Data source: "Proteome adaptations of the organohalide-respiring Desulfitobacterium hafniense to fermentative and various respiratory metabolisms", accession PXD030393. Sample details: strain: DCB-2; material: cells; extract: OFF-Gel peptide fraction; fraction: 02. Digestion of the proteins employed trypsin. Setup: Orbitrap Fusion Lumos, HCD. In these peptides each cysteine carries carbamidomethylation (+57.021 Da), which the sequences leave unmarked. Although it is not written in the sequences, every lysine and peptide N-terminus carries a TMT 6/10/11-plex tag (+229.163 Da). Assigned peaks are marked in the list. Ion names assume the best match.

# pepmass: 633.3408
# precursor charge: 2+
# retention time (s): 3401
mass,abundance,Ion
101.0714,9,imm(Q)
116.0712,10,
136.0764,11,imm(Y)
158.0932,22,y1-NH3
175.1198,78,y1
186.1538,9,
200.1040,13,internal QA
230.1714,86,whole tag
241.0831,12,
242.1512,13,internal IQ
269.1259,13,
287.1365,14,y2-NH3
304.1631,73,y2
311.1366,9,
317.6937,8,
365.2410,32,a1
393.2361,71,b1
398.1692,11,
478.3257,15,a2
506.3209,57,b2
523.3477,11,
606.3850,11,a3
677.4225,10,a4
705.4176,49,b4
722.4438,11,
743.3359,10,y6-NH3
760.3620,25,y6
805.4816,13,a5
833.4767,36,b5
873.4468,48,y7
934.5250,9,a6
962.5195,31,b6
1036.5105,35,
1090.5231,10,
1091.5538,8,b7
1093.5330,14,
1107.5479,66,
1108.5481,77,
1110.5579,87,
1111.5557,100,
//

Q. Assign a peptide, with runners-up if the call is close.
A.
1. YIQAQEER (prob. 0.99)

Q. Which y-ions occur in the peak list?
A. y1, y2, y6 and y7.

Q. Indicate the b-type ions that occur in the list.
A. b1, b2, b4, b5, b6 and b7.